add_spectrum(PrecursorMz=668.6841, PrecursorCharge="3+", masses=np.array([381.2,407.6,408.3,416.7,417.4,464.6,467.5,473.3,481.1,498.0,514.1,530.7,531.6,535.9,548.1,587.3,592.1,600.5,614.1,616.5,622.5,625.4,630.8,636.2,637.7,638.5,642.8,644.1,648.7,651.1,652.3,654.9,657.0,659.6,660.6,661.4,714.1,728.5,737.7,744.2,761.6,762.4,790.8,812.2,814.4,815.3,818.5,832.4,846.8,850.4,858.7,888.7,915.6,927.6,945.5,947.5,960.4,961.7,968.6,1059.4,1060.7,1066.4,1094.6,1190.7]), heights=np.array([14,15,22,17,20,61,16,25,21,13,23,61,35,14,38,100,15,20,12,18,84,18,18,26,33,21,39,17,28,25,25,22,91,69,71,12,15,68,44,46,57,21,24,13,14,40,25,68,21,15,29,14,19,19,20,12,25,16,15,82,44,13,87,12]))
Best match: [+57.0215]-VHLPVDQGGVLATENQNR (low)
What each peak is:
mz,ion
407.6,b3
417.4,y3
481.1,b9^2
530.7,b10^2
622.5,b12^2
644.1,y12^2
660.6,y5
661.4,y5 13C
737.7,b14^2
761.6,y6
762.4,y6 13C
832.4,y7
846.8,b7
858.7,b16^2
915.6,b17^2 or y17-H2O^2
927.6,y8-H2O
945.5,y8

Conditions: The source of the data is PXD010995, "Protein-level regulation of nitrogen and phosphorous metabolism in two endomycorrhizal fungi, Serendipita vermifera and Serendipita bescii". The specimen is from Serendipita vermifera MAFF 305830. Experimental condition: method: 2D LC-MS/MS, LTQ Orbitrap. Cleaved with trypsin. Fragment m/z values are accurate only to about 0.5.